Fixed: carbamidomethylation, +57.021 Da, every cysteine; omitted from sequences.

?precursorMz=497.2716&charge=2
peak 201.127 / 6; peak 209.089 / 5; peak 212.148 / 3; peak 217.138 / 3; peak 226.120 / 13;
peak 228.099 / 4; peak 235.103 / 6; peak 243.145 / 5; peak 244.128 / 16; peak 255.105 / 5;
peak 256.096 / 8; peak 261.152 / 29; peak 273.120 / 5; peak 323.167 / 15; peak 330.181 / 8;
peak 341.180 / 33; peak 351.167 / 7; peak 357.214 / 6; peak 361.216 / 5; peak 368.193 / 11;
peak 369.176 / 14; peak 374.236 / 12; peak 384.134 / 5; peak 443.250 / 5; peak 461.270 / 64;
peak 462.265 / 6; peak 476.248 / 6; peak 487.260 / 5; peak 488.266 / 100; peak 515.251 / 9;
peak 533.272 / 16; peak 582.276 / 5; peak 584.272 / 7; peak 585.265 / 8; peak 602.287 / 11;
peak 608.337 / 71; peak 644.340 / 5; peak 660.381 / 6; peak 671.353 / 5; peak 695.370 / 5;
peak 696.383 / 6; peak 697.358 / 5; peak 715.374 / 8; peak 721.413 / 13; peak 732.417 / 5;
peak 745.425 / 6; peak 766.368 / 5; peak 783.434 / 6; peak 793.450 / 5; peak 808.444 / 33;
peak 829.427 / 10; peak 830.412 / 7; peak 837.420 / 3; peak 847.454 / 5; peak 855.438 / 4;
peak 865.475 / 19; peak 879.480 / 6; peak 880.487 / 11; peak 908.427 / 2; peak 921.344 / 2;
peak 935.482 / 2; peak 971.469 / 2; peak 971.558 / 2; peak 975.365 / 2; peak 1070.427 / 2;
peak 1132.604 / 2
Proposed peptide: QGSLFSLNK
Certainty: 99%
Formula: C44H72N12O14 | Share of listed intensity explained: 67% | Measured neutral mass: 992.529 Da
Fragment annotation:
488.266  precursor-H2O 2+
608.337  y5
461.270  y4
808.444  y7
261.152  y2
865.475  y8
244.128  y2-NH3
533.272  b5
369.176  b4-NH3
721.413  y6
374.236  y3
602.287  b6-H2O
368.193  b4-H2O
829.427  b8-H2O
515.251  b5-H2O
715.374  b7-H2O
256.096  b3-NH3
830.412  b8-NH3
357.214  y3-NH3
255.105  b3-H2O
273.120  b3
361.216  y6 2+
847.454  y8-H2O
243.145  y2-H2O

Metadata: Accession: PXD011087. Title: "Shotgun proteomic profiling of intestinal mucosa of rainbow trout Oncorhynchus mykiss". Material from Oncorhynchus mykiss was analysed. Rainbow trout were bath-exposed to Yersinia ruckeri biotype 1 (CSF007-82) or biotype 2 (A7959-11), or mock-exposed to sterile broth, and the posterior intestinal mucosa was sampled to profile proteome changes. Pools of three fish form three biological replicates per group; these runs are the information-dependent acquisition runs at 3 days post exposure. The sample: material: posterior intestinal mucosa; treatment: Yersinia ruckeri biotype 2 (A7959-11) bath exposure; time: 3 days post exposure; extract: FASP tryptic digest. Digestion was done with trypsin. Instrument for these spectra: TripleTOF 5600.